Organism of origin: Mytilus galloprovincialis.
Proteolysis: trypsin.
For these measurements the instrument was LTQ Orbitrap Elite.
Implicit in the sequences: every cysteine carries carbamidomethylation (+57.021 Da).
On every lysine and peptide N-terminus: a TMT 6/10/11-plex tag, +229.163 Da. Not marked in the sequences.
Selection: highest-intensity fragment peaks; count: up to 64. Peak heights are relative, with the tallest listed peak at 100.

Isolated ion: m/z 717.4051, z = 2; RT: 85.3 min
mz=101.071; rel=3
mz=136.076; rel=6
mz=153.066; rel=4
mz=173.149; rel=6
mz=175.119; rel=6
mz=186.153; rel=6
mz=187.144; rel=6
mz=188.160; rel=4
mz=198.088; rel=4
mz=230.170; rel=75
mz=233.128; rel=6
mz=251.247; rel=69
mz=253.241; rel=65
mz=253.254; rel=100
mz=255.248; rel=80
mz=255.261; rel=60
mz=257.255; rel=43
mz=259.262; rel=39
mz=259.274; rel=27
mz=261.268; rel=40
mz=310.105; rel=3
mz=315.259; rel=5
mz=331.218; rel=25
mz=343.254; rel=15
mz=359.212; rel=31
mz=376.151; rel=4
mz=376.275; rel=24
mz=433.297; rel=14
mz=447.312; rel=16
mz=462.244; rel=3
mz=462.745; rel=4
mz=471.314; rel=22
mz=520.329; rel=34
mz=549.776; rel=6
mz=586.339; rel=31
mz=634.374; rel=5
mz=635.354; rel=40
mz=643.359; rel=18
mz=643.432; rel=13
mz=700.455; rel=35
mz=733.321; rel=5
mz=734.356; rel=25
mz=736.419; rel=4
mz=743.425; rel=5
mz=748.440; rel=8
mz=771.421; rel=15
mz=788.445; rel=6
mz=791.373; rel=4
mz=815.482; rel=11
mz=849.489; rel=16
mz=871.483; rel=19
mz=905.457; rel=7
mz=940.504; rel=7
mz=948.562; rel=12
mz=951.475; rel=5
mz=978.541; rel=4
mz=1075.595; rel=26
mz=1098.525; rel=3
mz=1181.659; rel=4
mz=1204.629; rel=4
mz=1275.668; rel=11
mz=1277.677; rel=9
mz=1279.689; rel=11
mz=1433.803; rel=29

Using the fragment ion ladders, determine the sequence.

Precursor m/z = 717.4051, charge = 2+, neutral mass = 1432.796 Da.

The y series goes from the C-terminus, and its starting value is water plus a proton (19.018):
y1 376.275: +357.257 = K(+229.16)
y2 447.312: +71.037 = A
y4 643.432: +196.120 = perhaps P + V (order unknown)
y5 700.455: +57.023 = G
y6 815.482: +115.027 = D
y7 978.541: +163.059 = Y
y8 1075.595: +97.054 = P
From the last y ion to the whole peptide (MH+): 358.21 = E with the terminal +229.16

b ladder from the N-terminus, baseline proton = 1.007:
b1 359.212: +358.205 = E with the terminal +229.16
b(n) 734.356: +375.144 = a stretch of undetermined residues
b(n) 791.373: +57.017 = G

Putting the steps together: EPYDG[196.120 Da]AK. This is not a full sequence.

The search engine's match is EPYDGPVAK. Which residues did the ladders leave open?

196.120 = PV (calculated 196.121)
Total: 1432.797 Da calculated, 1432.796 Da from the precursor.

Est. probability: 99%
Interpreted peaks:
ion	m/z
y1 +K	376.275
y2 +A	447.312
y4 +PV	643.432
y5 +G	700.455
y6 +D	815.482
y7 +Y	978.541
y8 +P	1075.595
b1 +E	359.212
b4 +PYD	734.356
b5 +G	791.373
a1	331.218
parent	1433.803
Imm-Y	136.076
cleaved tag	230.170